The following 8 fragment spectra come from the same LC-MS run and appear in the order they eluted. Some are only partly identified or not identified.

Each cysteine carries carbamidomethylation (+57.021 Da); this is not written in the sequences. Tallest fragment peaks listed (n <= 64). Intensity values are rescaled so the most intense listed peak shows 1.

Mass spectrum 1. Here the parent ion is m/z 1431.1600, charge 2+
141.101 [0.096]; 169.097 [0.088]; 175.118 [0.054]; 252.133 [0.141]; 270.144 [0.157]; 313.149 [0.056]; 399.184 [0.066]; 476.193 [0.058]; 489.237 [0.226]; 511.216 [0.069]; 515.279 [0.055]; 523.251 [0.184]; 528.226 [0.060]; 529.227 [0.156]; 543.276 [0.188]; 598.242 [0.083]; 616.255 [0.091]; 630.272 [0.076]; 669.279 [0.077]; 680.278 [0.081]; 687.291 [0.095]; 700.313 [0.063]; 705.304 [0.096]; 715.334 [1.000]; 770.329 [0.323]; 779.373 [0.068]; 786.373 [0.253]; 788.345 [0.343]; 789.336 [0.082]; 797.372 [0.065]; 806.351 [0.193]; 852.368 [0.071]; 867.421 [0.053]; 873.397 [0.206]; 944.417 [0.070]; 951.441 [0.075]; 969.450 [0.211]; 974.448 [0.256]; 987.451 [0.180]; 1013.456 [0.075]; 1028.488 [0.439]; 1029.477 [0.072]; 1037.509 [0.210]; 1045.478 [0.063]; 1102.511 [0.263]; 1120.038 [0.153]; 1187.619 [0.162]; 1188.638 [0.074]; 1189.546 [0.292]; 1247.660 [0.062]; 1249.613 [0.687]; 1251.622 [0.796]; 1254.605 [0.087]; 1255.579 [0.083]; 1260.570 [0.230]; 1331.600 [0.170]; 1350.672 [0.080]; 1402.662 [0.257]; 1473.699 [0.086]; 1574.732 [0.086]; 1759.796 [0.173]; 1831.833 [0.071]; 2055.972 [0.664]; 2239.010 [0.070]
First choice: SASATDTATPGAAGGATAAAASGATSAPEGDAAR
Confidence in the match: secure, 99%
Chemical formula: C113H185N37O50
Precursor error: -0.6 ppm
Residues whose order the peaks leave open: S1-A8, P10-G11, G14-A16, P28-E29, G30-A33
Interpreted peaks: int(AP-CO) (141.101), int(AP) (169.097), y1 (175.118), int(ATP-H2O) (252.133), int(ATP) (270.144), y5 (489.237), b7-H2O (616.255), b8-H2O (687.291), b8 (705.304), y7 (715.334), y18-NH3++ (779.373), y8 (786.373), b9-H2O (788.345), b9 (806.351), y9 (873.397), y23++ (951.441), y10 (974.448), b12-H2O (1013.456), y25++ (1028.488), y11 (1045.478), b13 (1102.511), y13 (1189.546), y14 (1260.570), y15 (1331.600), y16 (1402.662), y17 (1473.699), y18 (1574.732), b22 (1759.796), y25 (2055.972)

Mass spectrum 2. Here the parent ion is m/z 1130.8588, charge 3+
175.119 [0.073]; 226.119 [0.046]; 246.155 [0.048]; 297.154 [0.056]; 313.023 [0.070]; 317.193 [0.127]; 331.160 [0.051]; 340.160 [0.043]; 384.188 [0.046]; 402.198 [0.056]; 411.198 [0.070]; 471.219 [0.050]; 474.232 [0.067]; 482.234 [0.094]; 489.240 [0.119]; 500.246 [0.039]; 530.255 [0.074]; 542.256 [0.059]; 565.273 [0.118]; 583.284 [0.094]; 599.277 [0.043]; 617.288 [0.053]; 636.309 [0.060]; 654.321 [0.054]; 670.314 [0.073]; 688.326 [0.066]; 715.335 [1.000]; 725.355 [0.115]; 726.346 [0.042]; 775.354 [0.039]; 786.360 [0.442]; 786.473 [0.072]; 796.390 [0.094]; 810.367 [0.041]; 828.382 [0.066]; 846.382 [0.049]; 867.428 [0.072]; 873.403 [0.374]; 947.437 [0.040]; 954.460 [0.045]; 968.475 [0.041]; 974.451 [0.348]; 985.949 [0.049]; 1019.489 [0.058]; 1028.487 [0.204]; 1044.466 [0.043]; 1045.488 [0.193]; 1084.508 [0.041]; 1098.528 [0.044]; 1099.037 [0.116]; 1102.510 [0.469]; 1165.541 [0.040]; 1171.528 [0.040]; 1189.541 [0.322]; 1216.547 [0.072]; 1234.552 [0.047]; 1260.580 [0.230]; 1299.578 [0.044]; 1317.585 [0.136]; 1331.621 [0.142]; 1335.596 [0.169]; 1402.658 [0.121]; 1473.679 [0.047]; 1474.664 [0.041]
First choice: STAAAQSASATDTATPGAAGGATAAAASGATSAPEGDAAR
Confidence in the match: secure, 99%
Chemical formula: C134H220N44O59
Precursor error: -0.6 ppm
Residues whose order the peaks leave open: S1-A4, A10-T11, D12-A14, P16-T23, S32-A33, P34-E35, G36-D37
Interpreted peaks: y1 (175.119), int(PGA) (226.119), y2 (246.155), int(PGAA) (297.154), y3 (317.193), b4 (331.160), b5-H2O (384.188), b5 (402.198), int(PGAAGG) (411.198), y5 (489.240), b6 (530.255), b7-H2O (599.277), b7 (617.288), b8-H2O (670.314), b8 (688.326), y7 (715.335), b9 (775.354), b10-H2O (828.382), y9 (873.403), b11 (947.437), y10 (974.451), y25-H2O++ (1019.489), y25++ (1028.487), b12-H2O (1044.466), y11 (1045.488), y12-H2O (1084.508), y12 (1102.510), y13-H2O (1171.528), y13 (1189.541), b14-H2O (1216.547), b14 (1234.552), y14 (1260.580), b15-H2O (1317.585), y15 (1331.621), b15 (1335.596), y16 (1402.658), y17 (1473.679)

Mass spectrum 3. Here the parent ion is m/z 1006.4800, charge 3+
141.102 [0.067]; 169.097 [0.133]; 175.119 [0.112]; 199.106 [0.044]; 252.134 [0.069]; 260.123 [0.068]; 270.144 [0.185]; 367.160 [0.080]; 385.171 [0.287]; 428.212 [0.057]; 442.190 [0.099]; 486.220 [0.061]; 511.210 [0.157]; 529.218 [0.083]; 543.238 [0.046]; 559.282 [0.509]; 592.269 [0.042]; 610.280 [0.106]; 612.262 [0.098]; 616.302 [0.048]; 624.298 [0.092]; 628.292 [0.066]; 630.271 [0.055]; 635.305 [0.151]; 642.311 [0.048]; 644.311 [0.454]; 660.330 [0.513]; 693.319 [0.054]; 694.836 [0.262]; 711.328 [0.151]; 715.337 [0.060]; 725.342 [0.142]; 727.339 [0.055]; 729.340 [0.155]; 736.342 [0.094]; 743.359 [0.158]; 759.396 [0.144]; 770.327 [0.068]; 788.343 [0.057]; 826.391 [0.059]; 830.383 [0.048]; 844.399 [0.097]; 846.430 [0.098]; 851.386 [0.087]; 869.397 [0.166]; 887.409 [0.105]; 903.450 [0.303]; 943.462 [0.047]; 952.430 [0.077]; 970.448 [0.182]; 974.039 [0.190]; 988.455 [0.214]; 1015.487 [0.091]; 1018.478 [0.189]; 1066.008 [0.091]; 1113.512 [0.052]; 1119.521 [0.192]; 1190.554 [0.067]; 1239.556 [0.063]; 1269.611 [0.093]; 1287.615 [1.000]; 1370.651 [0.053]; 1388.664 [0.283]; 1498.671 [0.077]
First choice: SATPATDGSVTPATDGSITPATDGSVTPATDR
Confidence in the match: secure, 99%
Chemical formula: C123H201N35O53
Precursor error: +2.4 ppm
Residues whose order the peaks leave open: S1-T3, P4-A5, T6-S9, P12-I18, P28-D31
Interpreted peaks: int(PA-CO) (141.102), int(PA) (169.097), y1 (175.119), int(TP) (199.106), int(ATP-H2O) (252.134), b3 (260.123), int(ATP) (270.144), int(PATD) (385.171), b5 (428.212), int(PATDG) (442.190), y5 (559.282), y13-H2O++ (635.305), y13++ (644.311), y6 (660.330), y14++ (694.836), y7 (759.396), b9-H2O (770.327), b9 (788.343), y8 (846.430), b10-H2O (869.397), b10 (887.409), y9 (903.450), b11-H2O (970.448), b11 (988.455), y21++ (1015.487), y10 (1018.478), y22++ (1066.008), y11 (1119.521), y12 (1190.554), y13-H2O (1269.611), y13 (1287.615), y14-H2O (1370.651), y14 (1388.664), b17-H2O (1498.671)

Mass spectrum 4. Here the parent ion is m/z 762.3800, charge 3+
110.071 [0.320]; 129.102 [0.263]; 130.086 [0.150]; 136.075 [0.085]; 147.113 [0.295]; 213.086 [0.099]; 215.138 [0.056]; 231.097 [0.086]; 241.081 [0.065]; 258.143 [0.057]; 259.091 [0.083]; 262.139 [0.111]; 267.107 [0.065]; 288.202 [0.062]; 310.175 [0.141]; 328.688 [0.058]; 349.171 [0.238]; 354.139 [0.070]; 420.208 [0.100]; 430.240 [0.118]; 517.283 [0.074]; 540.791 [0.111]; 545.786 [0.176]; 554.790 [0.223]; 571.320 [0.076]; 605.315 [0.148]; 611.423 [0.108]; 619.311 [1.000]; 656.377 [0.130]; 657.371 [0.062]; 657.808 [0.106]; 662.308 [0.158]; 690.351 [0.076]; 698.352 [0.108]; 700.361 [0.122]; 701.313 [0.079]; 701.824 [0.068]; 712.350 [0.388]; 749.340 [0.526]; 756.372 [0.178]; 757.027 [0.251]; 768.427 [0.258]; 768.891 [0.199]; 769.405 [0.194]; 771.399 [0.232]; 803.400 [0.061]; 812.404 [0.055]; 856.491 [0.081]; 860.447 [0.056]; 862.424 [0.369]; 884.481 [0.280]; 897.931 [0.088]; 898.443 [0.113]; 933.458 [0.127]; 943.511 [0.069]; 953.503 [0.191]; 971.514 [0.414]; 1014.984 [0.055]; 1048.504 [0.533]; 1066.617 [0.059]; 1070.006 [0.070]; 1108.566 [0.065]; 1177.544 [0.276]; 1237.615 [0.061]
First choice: RITAEEAISHEWISGNAASDK
Confidence in the match: secure, 99%
Chemical formula: C97H153N29O35
Precursor error: +4.3 ppm
Residues whose order the peaks leave open: R1-E5, G15-A17
Interpreted peaks: imm H (110.071), y1-H2O (129.102), y1-NH3 (130.086), y1 (147.113), int(IT) (215.138), int(EE-CO) (231.097), int(EE-H2O) (241.081), int(ISG) (258.143), int(EE) (259.091), y2 (262.139), int(HE) (267.107), y3 (349.171), int(SHE) (354.139), y4 (420.208), b10-H2O++ (545.786), b10++ (554.790), b5 (571.320), b11++ (619.311), y12++ (657.808), y7 (662.308), b6 (700.361), b12++ (712.350), y8 (749.340), precursor-H2O+++ (756.372), b13++ (768.891), b7 (771.399), b14-H2O++ (803.400), b14++ (812.404), a8 (856.491), y9 (862.424), b8 (884.481), b17++ (933.458), b9-H2O (953.503), b9 (971.514), y10 (1048.504), b20++ (1070.006), b10 (1108.566), y11 (1177.544), b11 (1237.615)

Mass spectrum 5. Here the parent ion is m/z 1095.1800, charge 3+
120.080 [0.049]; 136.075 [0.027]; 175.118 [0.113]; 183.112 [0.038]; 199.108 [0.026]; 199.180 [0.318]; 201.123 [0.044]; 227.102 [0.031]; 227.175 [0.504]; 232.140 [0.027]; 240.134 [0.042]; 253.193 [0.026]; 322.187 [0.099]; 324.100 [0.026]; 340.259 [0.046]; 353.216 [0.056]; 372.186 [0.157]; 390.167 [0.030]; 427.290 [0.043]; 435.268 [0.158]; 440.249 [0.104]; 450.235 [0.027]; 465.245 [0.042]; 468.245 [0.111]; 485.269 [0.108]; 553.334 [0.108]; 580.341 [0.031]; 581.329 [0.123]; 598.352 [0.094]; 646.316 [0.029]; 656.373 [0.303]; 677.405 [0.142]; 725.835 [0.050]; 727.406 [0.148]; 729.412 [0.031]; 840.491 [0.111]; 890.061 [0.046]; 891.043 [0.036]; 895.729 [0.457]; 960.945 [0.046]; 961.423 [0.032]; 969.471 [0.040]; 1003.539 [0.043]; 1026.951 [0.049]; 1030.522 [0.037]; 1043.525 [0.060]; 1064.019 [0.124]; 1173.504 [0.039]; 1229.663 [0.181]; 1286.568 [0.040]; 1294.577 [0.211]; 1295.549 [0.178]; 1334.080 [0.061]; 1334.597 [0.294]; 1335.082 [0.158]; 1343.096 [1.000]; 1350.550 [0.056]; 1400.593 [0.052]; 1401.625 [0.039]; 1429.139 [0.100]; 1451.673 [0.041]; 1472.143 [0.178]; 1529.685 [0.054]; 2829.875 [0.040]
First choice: ILLSGNPPFYEEVEEDDYENHDKNLFR with an M+1 precursor
Confidence in the match: probable, 90%
Chemical formula: C147H212N36O50
Residues whose order the peaks leave open: G5-N6, P8-D16, D17-E19, H21-D22, K23-N24
Interpreted peaks: imm F (120.080), imm Y (136.075), y1 (175.118), int(LS-H2O) (183.112), a2 (199.180), int(LS) (201.123), b2 (227.175), y2 (322.187), b3 (340.259), int(LSGN) (372.186), b4 (427.290), y3 (435.268), y7++ (465.245), b6-H2O (580.341), b6-NH3 (581.329), b6 (598.352), y5 (677.405), y11++ (725.835), y8 (1043.525), y20++ (1294.577), y21-H2O++ (1334.080), y21-NH3++ (1334.597), y21++ (1343.096), y24++ (1472.143)

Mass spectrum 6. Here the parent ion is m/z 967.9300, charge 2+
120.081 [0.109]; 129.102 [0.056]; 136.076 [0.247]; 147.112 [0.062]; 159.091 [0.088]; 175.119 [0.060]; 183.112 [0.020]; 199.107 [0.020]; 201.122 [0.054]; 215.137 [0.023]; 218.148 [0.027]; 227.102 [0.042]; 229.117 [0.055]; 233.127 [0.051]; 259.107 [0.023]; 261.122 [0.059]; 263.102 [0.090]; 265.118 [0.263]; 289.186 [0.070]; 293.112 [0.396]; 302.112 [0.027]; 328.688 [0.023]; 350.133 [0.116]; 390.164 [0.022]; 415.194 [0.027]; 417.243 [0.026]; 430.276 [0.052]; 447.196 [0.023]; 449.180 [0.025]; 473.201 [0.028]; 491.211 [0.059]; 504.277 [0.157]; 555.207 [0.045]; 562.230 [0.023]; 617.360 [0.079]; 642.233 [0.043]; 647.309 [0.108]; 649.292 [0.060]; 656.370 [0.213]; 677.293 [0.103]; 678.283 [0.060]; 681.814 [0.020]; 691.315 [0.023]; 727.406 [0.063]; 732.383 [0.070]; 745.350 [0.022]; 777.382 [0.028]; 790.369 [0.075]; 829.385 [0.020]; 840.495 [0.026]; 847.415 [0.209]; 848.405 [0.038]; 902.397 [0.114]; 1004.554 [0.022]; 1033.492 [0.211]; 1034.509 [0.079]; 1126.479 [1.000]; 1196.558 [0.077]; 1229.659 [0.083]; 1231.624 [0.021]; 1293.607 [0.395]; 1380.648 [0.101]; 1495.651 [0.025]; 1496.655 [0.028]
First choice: YEFDSPYWDDISQAAK
Confidence in the match: secure, 99%
Chemical formula: C89H119N19O30
Precursor error: +4.4 ppm
Residues whose order the peaks leave open: Y1-E2
Interpreted peaks: imm F (120.081), y1-H2O (129.102), imm Y (136.076), y1 (147.112), imm W (159.091), y2-NH3 (201.122), y2 (218.148), int(DI) (229.117), int(PY-CO) (233.127), int(PY) (261.122), int(FD) (263.102), a2 (265.118), y3 (289.186), b2 (293.112), int(WD) (302.112), int(FDS) (350.133), y4 (417.243), y5 (504.277), b4 (555.207), int(PYWD) (562.230), y6 (617.360), b5 (642.233), y11++ (647.309), y12-H2O++ (681.814), y7 (732.383), y8 (847.415), y9 (1033.492), y10 (1196.558), y11 (1293.607), y12 (1380.648), y13 (1495.651), y13 13C (1496.655)

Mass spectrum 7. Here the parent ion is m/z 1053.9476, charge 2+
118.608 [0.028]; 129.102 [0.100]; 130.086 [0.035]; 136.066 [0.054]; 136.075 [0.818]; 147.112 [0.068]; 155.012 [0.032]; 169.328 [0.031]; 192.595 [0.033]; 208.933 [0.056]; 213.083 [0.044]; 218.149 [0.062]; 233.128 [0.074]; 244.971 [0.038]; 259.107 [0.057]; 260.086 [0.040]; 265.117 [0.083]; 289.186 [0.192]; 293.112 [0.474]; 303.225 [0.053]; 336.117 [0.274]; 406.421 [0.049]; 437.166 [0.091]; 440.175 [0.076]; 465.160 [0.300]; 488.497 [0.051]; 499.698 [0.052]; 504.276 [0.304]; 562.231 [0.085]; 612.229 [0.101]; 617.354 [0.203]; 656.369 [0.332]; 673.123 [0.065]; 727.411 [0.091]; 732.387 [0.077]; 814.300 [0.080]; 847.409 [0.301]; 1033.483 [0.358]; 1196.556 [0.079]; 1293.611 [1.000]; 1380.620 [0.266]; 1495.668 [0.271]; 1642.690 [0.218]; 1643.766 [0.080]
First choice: GDYEFDSPYWDDISQAAK
Confidence in the match: secure, 99%
Chemical formula: C95H127N21O34
Precursor error: -2.3 ppm
Residues whose order the peaks leave open: G1-Y3, S14-Q15
Interpreted peaks: y1-H2O (129.102), y1-NH3 (130.086), imm Y (136.075), y1 (147.112), y2 (218.149), int(YE-CO) (265.117), y3 (289.186), int(YE) (293.112), b3 (336.117), a4 (437.166), b4 (465.160), y5 (504.276), int(PYWD) (562.231), b5 (612.229), y6 (617.354), y7 (732.387), y8 (847.409), y9 (1033.483), y10 (1196.556), y11 (1293.611), y12 (1380.620), y13 (1495.668)

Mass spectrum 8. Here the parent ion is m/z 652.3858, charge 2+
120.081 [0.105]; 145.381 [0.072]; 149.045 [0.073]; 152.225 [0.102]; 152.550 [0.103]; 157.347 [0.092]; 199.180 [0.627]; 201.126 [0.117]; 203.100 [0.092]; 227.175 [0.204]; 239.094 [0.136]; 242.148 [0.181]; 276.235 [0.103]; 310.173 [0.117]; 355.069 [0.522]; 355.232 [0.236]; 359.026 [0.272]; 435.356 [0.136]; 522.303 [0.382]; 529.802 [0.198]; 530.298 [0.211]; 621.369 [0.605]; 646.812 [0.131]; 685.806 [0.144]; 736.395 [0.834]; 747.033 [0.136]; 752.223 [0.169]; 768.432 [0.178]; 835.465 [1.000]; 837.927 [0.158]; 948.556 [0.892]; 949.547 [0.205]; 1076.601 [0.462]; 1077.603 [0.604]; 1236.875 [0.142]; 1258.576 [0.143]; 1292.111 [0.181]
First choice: ILQLVDVFVTR with an M+1 precursor
Confidence in the match: favoured, 80%
Alternatives: ILQ(+0.98)LVDVFVTR, outside chance, 10%
Interpreted peaks, taking the likeliest candidate: imm F (120.081), a2 (199.180), b2 (227.175), int(LQ) (242.148), b3 (355.232), y4 (522.303), y9-H2O++ (529.802), y9-NH3++ (530.298), y5 (621.369), y6 (736.395), y7 (835.465), y8 (948.556), y9 (1076.601), y9 13C (1077.603)

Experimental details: Taxonomy: Homo sapiens. Precursor fragmentation: HCD.